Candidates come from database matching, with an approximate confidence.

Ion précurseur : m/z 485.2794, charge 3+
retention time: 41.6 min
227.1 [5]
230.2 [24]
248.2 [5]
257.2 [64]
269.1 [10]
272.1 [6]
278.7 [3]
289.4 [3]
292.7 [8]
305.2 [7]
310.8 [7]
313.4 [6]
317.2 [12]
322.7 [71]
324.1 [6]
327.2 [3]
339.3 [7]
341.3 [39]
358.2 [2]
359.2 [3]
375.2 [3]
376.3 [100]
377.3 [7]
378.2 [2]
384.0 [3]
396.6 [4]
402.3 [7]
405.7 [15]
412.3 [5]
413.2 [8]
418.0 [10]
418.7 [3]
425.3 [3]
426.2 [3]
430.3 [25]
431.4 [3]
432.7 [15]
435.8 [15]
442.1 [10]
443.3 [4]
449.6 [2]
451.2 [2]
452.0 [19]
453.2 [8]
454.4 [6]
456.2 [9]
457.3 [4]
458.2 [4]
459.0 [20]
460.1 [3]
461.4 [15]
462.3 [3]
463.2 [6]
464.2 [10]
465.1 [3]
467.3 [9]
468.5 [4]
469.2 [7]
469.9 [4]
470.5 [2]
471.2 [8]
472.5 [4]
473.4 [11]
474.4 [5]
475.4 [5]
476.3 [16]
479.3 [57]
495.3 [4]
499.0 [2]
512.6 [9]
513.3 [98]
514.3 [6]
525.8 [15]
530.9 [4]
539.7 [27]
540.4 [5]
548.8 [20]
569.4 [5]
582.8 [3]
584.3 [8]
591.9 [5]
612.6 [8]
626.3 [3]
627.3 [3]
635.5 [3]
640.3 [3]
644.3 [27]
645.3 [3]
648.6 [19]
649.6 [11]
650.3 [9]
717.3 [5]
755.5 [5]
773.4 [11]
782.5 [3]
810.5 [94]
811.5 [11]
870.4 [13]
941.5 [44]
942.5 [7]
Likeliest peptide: [+229.1629]-SIGPPEMHK[+229.1629]
Assignment confidence: confident
Mods: a TMT 6/10/11-plex tag on the N-terminus and a TMT 6/10/11-plex tag on K9
Chemical formula: C59[13C]8H110N14[15N]2O17S
Precursor mass error: -0.1 ppm
Matched intensity: 62%
Backbone bonds with an ion: 7 of 8
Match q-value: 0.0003
Taxon: Homo sapiens
Peak annotations:
  257.2 y2^2
  292.7 b4^2
  317.2 b1
  322.7 y3^2
  341.3 b5^2
  358.2 y1-H2O
  376.3 y1
  377.3 y1 isotope
  405.7 b6^2
  412.3 b2-H2O
  430.3 b2
  431.4 b2 isotope
  435.8 y5^2
  469.2 b3-H2O
  471.2 b7^2
  479.3 precursor-H2O^3
  495.3 y2-H2O
  513.3 y2
  514.3 y2 isotope
  539.7 b8^2
  584.3 b4
  626.3 y3-H2O
  644.3 y3
  645.3 y3 isotope
  773.4 y4
  810.5 b6
  811.5 b6 isotope
  870.4 y5
  941.5 b7
  942.5 b7 isotope

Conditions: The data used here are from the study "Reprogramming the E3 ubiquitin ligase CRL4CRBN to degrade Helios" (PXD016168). This sample is of Homo sapiens origin. Digestion enzyme: trypsin. The peptide ions were fragmented by CID; the mass spectrometer was Orbitrap Fusion Lumos. Fragment masses are of low resolution, good to about 0.5 m/z.